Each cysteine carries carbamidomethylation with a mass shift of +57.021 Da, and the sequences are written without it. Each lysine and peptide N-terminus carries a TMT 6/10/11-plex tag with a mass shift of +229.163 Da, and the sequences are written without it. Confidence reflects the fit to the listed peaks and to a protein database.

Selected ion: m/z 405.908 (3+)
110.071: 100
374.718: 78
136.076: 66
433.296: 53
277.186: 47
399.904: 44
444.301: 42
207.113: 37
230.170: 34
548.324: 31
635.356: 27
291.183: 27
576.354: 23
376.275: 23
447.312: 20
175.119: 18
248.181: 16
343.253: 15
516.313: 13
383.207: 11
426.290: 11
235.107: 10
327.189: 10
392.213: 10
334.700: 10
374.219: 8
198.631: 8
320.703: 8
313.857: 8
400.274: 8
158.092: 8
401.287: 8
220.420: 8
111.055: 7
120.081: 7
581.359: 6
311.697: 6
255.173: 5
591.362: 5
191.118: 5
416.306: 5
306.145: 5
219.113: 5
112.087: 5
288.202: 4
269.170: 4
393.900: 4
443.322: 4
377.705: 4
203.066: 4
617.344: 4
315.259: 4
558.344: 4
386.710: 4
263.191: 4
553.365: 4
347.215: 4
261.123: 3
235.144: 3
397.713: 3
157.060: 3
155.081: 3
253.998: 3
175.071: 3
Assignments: 376.28: y1 +K, 433.30: y2 +G, 548.32: y3 +D, 635.36: y4 +S, 386.71: y5^2+ +H, 343.25: b1 +L, 444.30: b2 +T, 581.36: b3 +H, 291.18: b3^2+, 334.70: b4^2+ +S, 392.21: b5^2+ +D, 617.34: y4-H2O, 377.71: y5-H2O^2+, 426.29: b2-H2O, 383.21: b5-H2O^2+, 315.26: a1, 416.31: a2, 553.37: a3, 399.90: prec-H2O^3+, 175.07: internal SD-CO, 203.07: internal SD, 110.07: immonium H, 230.17: whole tag
Interpretation: LTHSDGK
Certainty: 99%
Competing matches: n/a
Modifications: only the fixed ones
Chemical formula: C47[13C]8H92N12[15N]2O16
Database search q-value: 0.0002
Protein match: Histidine kinase-, DNA gyrase B-, and HSP90-like ATPase (E8L03_11390, A0ABX6NH80)
Residues: 571-577
Organism: Oceanidesulfovibrio marinus
Order taken from the database: none

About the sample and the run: The analysed material came from Oceanidesulfovibrio marinus. Conditions of this sample: run type: fraction series; strain: CS1; material: cells. The enzyme used for digestion was trypsin. Acquisition details: instrument Q Exactive Plus, fragmentation HCD.